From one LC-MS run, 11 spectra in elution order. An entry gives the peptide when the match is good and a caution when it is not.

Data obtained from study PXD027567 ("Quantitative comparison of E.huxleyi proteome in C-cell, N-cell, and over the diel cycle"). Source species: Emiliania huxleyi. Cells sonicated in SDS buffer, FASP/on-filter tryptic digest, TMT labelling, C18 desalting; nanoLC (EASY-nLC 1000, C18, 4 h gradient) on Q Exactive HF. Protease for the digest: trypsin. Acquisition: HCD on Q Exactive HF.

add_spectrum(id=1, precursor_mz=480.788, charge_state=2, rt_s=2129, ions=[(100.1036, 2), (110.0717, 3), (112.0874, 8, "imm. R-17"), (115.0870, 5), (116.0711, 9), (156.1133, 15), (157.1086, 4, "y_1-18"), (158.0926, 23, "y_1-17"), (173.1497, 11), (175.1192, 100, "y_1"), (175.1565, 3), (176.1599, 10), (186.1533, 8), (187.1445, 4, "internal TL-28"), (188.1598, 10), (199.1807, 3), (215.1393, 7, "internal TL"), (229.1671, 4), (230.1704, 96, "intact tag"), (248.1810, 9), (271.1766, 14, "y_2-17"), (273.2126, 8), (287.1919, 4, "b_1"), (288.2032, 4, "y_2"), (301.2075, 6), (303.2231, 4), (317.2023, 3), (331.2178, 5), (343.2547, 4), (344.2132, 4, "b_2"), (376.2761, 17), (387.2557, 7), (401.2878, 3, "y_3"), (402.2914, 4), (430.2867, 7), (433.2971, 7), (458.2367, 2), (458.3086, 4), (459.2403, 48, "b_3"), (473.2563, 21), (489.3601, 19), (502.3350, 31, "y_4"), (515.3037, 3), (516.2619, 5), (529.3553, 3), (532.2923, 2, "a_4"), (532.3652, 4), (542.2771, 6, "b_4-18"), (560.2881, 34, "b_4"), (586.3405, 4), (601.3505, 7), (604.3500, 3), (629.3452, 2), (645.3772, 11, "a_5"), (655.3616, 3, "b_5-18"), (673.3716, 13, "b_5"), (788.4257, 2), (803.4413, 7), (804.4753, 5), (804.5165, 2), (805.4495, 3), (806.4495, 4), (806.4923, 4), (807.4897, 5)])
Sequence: [TMT6plex]-GGDTLIR (90%)
Mods: a TMT 6/10/11-plex tag on the N-terminus; Chemical formula: C38[13C]4H74N11[15N]O13; Monoisotopic mass: 959.5603 Da; Bonds covered: 6 of 6; Order not fixed by the main ion series: none

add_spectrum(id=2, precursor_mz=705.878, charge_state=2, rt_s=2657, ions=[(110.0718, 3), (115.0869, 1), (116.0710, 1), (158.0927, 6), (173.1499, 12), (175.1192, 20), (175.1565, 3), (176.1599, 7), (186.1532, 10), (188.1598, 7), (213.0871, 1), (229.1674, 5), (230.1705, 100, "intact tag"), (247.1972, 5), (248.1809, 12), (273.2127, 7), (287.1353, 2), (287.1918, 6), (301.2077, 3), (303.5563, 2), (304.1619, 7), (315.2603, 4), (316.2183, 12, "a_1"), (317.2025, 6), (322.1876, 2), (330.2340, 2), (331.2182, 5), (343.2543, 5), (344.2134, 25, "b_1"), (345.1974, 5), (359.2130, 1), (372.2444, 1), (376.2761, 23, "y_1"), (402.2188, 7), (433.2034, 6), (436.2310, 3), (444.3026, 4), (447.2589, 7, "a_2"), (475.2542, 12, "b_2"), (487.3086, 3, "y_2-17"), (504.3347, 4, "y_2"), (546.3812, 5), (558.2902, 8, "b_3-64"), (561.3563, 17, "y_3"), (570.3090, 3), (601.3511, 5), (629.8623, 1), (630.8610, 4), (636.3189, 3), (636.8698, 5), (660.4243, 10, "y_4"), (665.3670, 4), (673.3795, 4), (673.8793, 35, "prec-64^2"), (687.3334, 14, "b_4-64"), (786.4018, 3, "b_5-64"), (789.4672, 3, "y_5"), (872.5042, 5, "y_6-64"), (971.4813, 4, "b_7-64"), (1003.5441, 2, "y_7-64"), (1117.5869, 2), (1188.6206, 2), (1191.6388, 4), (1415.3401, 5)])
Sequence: [TMT6plex]-NMM[Oxidation]EVGQK[TMT6plex] (95%)
Mods: a TMT 6/10/11-plex tag on the N-terminus, oxidation on M3 and a TMT 6/10/11-plex tag on K8; Chemical formula: C53[13C]8H105N13[15N]2O18S2; Monoisotopic mass: 1409.7413 Da; Bonds covered: 7 of 7; Organism: Emiliania huxleyi; Order not fixed by the main ion series: none

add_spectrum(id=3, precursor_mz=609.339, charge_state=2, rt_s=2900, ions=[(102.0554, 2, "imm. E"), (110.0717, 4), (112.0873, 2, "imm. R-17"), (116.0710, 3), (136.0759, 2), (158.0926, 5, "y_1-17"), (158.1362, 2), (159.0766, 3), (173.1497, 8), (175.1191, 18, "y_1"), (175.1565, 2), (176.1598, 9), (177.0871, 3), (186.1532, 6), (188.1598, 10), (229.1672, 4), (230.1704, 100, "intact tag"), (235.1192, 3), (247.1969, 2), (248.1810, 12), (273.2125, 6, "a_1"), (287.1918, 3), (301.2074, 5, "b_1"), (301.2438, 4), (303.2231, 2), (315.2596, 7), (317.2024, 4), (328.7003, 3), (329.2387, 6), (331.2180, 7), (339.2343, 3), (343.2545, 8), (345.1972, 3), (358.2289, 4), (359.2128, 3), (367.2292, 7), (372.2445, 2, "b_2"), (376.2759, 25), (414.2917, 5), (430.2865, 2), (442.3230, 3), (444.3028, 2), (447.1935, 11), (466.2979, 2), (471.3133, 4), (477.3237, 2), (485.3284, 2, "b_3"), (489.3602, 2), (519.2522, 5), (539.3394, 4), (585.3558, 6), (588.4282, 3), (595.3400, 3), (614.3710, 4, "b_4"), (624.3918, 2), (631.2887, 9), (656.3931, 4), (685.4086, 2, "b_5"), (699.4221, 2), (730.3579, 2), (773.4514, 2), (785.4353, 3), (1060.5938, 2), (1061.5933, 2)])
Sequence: [TMT6plex]-AALEAAASER (80%)

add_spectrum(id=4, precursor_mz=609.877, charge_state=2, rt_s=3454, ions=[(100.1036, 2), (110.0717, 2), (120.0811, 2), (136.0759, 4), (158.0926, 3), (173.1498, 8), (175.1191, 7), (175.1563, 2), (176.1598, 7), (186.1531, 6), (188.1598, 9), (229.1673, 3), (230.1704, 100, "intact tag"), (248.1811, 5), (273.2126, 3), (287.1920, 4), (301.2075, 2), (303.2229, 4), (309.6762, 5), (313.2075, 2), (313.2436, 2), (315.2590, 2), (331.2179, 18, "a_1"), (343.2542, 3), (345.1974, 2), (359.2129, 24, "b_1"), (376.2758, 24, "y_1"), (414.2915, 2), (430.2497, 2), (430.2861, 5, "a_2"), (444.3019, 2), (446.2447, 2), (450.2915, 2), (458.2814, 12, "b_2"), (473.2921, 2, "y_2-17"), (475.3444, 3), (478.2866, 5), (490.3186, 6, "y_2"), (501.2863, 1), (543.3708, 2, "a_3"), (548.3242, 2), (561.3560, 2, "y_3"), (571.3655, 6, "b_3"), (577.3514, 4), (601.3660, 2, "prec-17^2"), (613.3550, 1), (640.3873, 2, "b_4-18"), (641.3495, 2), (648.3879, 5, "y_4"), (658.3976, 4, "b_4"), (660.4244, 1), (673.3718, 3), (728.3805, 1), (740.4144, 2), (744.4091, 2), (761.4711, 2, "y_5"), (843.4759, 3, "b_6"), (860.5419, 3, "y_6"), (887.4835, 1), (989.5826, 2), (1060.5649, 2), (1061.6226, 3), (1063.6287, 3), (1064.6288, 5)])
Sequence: [TMT6plex]-EVLSANK[TMT6plex] (90%)
Mods: a TMT 6/10/11-plex tag on the N-terminus and a TMT 6/10/11-plex tag on K7; Chemical formula: C48[13C]8H97N11[15N]2O16; Monoisotopic mass: 1217.7385 Da; Bonds covered: 6 of 6; Order not fixed by the main ion series: none

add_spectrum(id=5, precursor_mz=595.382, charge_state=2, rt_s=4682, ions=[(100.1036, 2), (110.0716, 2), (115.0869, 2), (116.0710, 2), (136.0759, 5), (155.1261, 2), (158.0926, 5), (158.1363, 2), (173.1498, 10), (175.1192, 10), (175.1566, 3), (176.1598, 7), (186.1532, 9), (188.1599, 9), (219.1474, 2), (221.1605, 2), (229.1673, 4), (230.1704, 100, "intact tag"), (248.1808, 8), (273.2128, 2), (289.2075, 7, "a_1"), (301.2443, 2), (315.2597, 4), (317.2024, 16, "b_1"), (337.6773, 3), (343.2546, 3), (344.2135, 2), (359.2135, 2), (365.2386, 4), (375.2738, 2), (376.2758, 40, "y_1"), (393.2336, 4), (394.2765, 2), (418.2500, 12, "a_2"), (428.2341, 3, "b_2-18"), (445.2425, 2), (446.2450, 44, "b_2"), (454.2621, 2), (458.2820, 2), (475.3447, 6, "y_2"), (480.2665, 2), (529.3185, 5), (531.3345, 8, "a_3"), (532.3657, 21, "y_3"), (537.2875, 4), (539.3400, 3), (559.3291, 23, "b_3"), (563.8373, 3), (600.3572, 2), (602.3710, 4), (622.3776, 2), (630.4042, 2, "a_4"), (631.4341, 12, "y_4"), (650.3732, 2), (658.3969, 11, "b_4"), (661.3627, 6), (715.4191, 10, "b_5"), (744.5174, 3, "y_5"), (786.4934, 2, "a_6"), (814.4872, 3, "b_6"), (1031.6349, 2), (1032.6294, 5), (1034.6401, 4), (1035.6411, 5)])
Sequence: [TMT6plex]-SEIVGVK[TMT6plex] (95%)
Mods: a TMT 6/10/11-plex tag on the N-terminus and a TMT 6/10/11-plex tag on K7; Chemical formula: C48[13C]8H98N10[15N]2O15; Monoisotopic mass: 1188.7484 Da; Bonds covered: 6 of 6; Order not fixed by the main ion series: none

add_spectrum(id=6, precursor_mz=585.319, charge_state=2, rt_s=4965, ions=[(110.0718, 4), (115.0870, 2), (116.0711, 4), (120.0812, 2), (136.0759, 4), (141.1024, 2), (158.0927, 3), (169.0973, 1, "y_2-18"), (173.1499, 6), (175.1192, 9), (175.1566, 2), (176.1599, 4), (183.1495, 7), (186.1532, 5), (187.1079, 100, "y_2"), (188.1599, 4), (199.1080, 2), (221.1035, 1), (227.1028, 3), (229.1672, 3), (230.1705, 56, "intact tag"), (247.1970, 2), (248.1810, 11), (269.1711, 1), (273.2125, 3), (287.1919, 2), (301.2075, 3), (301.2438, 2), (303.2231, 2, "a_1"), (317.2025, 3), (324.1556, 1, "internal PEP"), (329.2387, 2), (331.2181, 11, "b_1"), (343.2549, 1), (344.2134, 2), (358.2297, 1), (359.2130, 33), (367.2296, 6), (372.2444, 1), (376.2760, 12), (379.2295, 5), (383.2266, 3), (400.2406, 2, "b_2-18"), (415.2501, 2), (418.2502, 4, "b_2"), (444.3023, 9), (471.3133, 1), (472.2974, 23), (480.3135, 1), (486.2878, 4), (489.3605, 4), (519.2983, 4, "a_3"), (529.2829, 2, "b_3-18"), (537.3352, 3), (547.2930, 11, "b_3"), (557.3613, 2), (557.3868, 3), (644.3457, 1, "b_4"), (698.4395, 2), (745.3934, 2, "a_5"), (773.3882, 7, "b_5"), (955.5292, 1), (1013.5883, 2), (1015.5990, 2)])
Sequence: [TMT6plex]-TSEPEPIPA (75%)

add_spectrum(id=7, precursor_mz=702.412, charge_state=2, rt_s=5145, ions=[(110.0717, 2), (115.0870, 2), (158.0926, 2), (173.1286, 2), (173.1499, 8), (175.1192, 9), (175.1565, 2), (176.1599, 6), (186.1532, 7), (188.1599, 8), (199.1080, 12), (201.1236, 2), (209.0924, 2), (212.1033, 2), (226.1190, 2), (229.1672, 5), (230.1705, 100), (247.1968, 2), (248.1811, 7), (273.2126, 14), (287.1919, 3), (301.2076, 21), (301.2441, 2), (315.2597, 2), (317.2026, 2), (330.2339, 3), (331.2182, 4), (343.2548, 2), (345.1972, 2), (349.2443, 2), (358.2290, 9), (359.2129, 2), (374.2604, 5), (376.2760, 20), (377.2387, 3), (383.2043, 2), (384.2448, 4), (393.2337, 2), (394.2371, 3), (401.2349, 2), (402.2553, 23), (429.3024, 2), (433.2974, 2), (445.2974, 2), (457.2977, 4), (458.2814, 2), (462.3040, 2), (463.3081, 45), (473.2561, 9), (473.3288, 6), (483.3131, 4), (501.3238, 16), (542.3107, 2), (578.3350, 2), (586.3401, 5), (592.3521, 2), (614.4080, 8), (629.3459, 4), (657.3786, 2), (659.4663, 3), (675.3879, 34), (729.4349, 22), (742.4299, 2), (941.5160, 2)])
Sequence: unidentified

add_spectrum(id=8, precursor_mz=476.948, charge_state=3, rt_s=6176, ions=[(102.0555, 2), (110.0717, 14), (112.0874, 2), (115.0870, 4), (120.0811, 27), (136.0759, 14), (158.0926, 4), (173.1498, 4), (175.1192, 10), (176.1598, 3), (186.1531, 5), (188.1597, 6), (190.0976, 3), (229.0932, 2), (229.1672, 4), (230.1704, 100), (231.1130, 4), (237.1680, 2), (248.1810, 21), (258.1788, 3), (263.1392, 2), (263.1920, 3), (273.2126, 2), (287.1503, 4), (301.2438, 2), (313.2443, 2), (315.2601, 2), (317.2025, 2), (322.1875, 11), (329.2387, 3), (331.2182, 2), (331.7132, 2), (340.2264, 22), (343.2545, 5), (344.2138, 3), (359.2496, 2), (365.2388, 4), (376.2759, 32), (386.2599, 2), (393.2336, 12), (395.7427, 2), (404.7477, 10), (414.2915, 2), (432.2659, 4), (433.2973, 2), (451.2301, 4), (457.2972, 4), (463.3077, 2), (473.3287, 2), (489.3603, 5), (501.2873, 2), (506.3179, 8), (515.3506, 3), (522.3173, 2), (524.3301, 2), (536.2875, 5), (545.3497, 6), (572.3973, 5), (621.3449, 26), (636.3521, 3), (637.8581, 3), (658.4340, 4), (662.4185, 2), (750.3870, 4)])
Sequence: not identified

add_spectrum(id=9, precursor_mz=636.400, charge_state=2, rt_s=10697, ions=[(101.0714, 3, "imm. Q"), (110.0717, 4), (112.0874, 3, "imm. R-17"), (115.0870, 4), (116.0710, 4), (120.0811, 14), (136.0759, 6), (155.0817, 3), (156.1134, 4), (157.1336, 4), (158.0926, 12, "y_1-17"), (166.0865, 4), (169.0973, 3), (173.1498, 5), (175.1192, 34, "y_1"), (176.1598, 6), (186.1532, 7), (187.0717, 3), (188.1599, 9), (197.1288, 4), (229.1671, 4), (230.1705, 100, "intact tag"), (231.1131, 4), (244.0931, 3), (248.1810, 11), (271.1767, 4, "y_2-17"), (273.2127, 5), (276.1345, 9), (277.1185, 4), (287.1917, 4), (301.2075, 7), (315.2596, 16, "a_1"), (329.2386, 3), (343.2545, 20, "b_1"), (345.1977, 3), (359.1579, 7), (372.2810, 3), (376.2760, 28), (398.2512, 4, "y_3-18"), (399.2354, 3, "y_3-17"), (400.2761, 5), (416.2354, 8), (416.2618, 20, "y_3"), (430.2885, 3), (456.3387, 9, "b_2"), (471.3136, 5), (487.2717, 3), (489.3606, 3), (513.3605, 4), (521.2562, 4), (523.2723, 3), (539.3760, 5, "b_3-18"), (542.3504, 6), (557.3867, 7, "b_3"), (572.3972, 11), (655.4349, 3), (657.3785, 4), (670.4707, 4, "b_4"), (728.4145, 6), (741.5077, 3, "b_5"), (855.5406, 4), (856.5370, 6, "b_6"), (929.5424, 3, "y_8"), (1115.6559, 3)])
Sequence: [TMT6plex]-ILTLADQLR (90%)
Mods: a TMT 6/10/11-plex tag on the N-terminus; Chemical formula: C54[13C]4H103N14[15N]O16; Monoisotopic mass: 1270.7812 Da; Bonds covered: 7 of 8; Order not fixed by the main ion series: Q7-L8

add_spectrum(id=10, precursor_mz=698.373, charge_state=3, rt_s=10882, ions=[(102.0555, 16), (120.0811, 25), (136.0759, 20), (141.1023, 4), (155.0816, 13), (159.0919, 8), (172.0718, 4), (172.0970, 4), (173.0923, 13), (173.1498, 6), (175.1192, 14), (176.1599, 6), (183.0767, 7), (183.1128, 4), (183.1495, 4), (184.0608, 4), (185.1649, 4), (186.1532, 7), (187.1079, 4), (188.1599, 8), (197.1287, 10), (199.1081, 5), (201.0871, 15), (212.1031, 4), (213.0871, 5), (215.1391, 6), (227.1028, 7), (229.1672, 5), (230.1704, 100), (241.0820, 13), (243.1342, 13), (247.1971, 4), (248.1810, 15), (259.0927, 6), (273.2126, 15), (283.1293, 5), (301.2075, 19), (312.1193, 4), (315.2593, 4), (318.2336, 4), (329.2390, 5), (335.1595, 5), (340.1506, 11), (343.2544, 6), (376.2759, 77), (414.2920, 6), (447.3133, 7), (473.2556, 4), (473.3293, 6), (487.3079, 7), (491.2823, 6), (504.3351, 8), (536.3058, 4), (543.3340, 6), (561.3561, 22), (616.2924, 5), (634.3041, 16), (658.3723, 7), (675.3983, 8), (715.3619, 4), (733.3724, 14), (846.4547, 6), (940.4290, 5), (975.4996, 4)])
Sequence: no peptide assigned

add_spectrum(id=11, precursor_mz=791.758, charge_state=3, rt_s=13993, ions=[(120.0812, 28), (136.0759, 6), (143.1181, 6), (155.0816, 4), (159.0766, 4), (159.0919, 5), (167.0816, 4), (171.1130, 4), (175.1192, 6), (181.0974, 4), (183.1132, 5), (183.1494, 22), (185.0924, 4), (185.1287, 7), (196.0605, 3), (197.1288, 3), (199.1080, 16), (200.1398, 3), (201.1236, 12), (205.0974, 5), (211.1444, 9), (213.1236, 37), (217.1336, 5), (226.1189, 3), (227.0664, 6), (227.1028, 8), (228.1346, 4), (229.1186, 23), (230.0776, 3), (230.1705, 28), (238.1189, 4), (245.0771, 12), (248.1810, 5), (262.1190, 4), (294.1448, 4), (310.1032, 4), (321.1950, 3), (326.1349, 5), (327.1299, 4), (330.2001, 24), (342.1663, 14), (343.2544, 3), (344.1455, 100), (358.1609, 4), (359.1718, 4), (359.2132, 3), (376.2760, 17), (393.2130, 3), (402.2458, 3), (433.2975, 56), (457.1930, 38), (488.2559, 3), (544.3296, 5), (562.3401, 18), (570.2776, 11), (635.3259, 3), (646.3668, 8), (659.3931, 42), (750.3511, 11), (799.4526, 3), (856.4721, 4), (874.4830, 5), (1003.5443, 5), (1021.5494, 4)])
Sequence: unassigned